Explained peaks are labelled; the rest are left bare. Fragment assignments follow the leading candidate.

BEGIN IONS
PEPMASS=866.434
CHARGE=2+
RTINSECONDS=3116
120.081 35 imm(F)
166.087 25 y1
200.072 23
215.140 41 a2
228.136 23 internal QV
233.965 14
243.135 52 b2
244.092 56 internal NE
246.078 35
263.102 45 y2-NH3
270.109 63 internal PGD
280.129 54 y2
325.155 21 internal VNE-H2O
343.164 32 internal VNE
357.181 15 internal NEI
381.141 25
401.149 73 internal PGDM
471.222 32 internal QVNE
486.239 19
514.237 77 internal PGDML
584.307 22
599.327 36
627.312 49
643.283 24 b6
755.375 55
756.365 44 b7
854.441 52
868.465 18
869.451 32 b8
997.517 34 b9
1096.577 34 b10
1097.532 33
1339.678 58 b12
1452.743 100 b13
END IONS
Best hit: IEPGDMLLQVNEINF
Estimated confidence: 0.99
Theoretical neutral mass: 1730.8549 Da; Intensity explained: 72%; Bond coverage: 9 of 14

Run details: Source organism: Homo sapiens. Recorded for this sample: strain: HEK293T; material: cells, anti-FLAG immunoprecipitate (DVL3 gel band); genotype: FLAG-DVL3 overexpression; treatment: NEK2 co-expression; extract: unenriched digest. The peptides result from digestion with trypsin. The mass spectrometer used was LTQ Orbitrap Elite, with HCD as the fragmentation method.